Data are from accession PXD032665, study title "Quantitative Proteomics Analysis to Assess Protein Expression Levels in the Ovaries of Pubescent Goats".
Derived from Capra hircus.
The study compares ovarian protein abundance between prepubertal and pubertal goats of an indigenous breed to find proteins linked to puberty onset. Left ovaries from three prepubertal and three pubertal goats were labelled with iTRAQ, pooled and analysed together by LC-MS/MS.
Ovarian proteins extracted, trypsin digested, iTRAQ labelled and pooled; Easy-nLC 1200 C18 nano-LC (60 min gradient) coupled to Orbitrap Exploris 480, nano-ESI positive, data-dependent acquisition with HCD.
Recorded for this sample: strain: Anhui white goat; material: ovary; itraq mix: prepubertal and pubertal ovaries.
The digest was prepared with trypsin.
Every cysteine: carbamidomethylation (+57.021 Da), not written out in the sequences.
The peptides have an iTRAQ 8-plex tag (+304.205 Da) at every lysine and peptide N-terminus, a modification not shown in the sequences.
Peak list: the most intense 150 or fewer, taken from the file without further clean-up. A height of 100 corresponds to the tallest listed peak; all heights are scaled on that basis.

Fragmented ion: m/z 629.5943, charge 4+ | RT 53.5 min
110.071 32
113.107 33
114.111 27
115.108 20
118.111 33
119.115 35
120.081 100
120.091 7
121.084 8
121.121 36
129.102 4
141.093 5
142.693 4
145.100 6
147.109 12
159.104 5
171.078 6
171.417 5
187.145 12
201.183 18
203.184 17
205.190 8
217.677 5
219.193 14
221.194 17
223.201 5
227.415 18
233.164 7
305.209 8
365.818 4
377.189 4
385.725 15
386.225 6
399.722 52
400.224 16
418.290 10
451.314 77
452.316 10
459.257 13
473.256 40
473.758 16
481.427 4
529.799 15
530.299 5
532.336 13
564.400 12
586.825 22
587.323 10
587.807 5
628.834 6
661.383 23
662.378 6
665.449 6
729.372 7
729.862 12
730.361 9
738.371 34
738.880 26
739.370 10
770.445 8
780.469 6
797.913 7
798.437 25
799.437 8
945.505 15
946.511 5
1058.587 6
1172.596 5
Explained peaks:
451.314	y1
564.400	y2
665.449	y3
780.469	y4
418.290	b1
532.336	b2
661.383	b3
798.437	b4
399.722	b4++
945.505	b5
473.256	b5++
1058.587	b6
529.799	b6++
586.825	b7++
738.371	b10++
729.372	b10-H2O++
729.862	b10-NH3++
770.445	a4
110.071	H immonium
305.209	whole tag
113.107	reporter
114.111	reporter
115.108	reporter
118.111	reporter
119.115	reporter
121.121	reporter
400.224	b4++ isotope
452.316	y1 isotope
473.758	b5++ isotope
530.299	b6++ isotope
587.323	b7++ isotope
730.361	b10-NH3++ isotope
738.880	b10++ isotope
799.437	b4 isotope
946.511	b5 isotope
Possible sequences:
  LNEHFLNTSDFLDTIK (99%)
Mods: only the fixed ones | Chemical formula: C100[13C]14H179N27[15N]2O34 | Monoisotopic mass: 2514.3580 Da | Error: -3.9 ppm | Bond coverage: 12 of 15 | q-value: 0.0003 | Taxon: Capra hircus | Order not shown by the fragments: T8-D10, F11-L12